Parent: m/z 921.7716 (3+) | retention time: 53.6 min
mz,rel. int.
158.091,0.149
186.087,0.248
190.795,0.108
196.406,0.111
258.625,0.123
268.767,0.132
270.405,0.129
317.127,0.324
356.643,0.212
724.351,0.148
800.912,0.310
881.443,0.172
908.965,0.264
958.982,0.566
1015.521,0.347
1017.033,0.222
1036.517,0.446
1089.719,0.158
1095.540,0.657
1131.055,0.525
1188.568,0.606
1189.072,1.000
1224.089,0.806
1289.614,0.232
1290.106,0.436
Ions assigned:
| m/z | ion |
|---|---|
| 1036.517 | y9+ |
| 800.912 | y14++ |
| 958.982 | y17++ |
| 1015.521 | y18++ |
| 1095.540 | y19++ |
| 1131.055 | y20++ |
| 1188.568 | y21++ |
| 1224.089 | y22++ |
| 1289.614 | y23++ |
| 186.087 | b2+ |
| 317.127 | b3+ |
| 158.091 | a2+ |
| 1189.072 | y21++ isotope |
| 1290.106 | y23++ isotope |
Shortlist:
- NAMADAC(cam)ITTNPRPVDEAGLC(cam)ALFR: very likely
Molecular formula: C115H187N35O38S3; Theoretical neutral mass: 2762.2938 Da; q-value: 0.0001; Measured neutral mass: 2762.293 Da; Residues the ladder does not order: N1-A2, T9-N11, P12-D16, E17-R25

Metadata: Sample: Mycolicibacterium smegmatis. Conditions of this sample: material: cells; genotype: ApeB-FLAG; treatment: anhydrotetracycline induction; dose: 10 ng/mL anhydrotetracycline; time: stationary phase (24 h); medium: Middlebrook 7H9 with 0.2% glycerol and 0.05% Tween 80; extract: anti-FLAG immunoprecipitation eluate. The enzyme used for digestion was trypsin. The peptide ions were fragmented by HCD; the mass spectrometer was Orbitrap Fusion Lumos.